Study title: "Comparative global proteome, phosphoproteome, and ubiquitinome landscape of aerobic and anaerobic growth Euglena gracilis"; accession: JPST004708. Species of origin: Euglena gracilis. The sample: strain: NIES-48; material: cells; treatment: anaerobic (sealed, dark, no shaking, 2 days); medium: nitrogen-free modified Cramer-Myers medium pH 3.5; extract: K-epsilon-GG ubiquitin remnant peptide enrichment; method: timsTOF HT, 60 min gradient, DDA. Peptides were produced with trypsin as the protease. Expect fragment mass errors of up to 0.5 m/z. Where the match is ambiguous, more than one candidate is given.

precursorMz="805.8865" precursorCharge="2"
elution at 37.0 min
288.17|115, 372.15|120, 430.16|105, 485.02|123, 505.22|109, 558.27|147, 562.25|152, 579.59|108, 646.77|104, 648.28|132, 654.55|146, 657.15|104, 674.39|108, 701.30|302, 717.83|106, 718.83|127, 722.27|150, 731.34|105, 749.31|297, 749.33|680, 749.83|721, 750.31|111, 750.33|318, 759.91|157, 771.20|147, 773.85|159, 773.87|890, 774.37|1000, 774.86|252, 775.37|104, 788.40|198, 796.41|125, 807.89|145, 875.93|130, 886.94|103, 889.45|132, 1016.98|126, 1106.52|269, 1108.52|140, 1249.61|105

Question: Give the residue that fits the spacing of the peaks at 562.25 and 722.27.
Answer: It works out to 160.02, which fits cysteine (C) with carbamidomethylation (residue mass 160.03).

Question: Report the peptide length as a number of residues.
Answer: 14 residues.

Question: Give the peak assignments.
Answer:
288.17 → y2
788.40 → y7
889.45 → y8
1106.52 → y10
701.30 → y12^2+
749.83 → y13^2+
505.22 → b4
562.25 → b5
722.27 → b6

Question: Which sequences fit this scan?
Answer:
- LPM(ox)FGC(cam)TDASQVLR - very high, 99%

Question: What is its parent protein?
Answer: Ribulose bisphosphate carboxylase small subunit, chloroplastic (RBCS, P16881), residues 212 to 225.